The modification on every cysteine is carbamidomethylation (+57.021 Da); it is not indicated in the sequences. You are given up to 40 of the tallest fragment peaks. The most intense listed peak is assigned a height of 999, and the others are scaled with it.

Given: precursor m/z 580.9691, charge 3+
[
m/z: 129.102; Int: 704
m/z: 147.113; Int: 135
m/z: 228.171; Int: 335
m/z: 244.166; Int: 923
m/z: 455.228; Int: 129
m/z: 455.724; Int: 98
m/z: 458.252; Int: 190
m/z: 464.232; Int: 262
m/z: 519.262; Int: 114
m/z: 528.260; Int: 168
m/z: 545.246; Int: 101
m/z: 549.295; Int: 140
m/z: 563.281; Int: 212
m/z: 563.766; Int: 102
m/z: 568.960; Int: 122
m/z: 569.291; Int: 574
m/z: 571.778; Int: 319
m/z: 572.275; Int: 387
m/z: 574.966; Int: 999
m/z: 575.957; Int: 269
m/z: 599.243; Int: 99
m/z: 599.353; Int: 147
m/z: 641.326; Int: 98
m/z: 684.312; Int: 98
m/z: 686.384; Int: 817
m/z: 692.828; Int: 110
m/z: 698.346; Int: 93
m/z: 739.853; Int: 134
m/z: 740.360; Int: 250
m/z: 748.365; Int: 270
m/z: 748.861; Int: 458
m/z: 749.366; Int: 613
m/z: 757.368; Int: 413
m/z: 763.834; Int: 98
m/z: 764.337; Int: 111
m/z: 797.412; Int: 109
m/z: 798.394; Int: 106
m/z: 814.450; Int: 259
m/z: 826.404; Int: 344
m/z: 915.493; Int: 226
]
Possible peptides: {"KVPNSDGQTQSQNLPK": "almost certain, 99%"}
Mods: none
Monoisotopic mass: 1739.8802 Da
Mass error: +3.0 ppm
Bonds covered: 10 of 15
Measured neutral mass: 1739.885 Da
Labelled peaks:
y1: 147.113
y2: 244.166
y5: 599.353
y6: 686.384
y7: 814.450
y8: 915.493
y8^2: 458.252
y14^2: 757.368
b2: 228.171
b6: 641.326
b7: 698.346
b8: 826.404
b9^2: 464.232
b10^2: 528.260
b11^2: 571.778
b13^2: 692.828
b14^2: 749.366
y1-18: 129.102
y7-17: 797.412
y14-18^2: 748.365
y14-17^2: 748.861
y15-17^2: 798.394
b9-18^2: 455.228
b9-17^2: 455.724
b10-18^2: 519.262
b13-17^2: 684.312
b14-18^2: 740.360
parent-18^3: 574.966
int PNSDGQ: 599.243
b11^2 13C: 572.275

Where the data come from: Sample details: run type: standard. Fragmentation: HCD. The peptides are synthetic standards.